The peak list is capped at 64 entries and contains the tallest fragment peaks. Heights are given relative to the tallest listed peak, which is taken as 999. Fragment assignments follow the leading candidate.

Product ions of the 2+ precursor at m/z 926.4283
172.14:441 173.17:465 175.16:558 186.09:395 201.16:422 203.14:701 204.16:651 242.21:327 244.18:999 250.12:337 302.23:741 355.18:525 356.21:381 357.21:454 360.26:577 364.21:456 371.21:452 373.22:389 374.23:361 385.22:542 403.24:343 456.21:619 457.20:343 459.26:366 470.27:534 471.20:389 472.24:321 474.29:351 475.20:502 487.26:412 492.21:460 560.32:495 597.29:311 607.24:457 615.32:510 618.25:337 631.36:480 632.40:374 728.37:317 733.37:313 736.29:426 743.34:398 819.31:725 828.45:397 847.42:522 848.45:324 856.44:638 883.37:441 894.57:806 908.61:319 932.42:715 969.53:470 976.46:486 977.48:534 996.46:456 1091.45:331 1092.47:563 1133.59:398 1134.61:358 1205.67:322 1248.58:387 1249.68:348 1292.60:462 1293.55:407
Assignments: 250.12 y2 +CK, 364.21 y3 +N, 492.21 y4 +Q, 607.24 y5 +D, 736.29 y6 +E, 883.37 y7 +M[+15.9949], 996.46 y8 +I, 242.21 b2 +KL, 371.21 b3 +E, 615.32 b5 +ED, 743.34 b6 +Q, 856.44 b7 +I, 969.53 b8 +I, 597.29 b5-H2O
Shortlist: {"KLEEDQIIM[+15.9949]EDQNCK": "99%"}
Mods: oxidation on M9
Cleavages seen: 11 of 14
Protein match: Myosin-9 (Myh9, Q8VDD5)
Position in protein: 975-989
Organism: Mus musculus

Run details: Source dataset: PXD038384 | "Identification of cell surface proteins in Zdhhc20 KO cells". This one is from Mus musculus. Sample details: material: pancreatic cancer cells; genotype: wild type (parental); extract: cell surface biotinylation enrichment. The peptides result from digestion with trypsin. MS2 spectra: HCD, acquired on Orbitrap Fusion Lumos. Fragment masses are of low resolution, good to about 0.5 m/z.